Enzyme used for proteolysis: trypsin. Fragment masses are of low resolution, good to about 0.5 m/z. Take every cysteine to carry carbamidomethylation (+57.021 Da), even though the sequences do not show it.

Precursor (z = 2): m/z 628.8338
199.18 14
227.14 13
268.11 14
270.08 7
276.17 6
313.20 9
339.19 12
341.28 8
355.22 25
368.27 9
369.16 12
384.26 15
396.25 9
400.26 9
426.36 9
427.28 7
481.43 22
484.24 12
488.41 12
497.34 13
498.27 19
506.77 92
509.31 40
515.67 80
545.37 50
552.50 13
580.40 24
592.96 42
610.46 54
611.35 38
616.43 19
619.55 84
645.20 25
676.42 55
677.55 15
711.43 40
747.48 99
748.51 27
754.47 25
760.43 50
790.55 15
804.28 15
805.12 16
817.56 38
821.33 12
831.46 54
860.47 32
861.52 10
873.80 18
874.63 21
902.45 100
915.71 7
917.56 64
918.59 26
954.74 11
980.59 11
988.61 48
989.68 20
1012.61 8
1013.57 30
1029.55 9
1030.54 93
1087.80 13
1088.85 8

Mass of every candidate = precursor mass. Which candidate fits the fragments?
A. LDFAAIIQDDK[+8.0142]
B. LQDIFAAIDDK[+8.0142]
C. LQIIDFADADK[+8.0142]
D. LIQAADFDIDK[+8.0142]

Final answer: D, LIQAADFDIDK[+8.0142]. Matched ions (b and y): 2 for A, 2 for B, 4 for C and 13 for D.

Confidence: near certain, 99%
Fragment matches:
902.45	y8
1030.54	y9
619.55	prec-H2O++
515.67	y9++
831.46	y7
760.43	y6
355.22	b3
498.27	y4
199.18	a2
497.34	b5
227.14	b2
426.36	b4
270.08	y2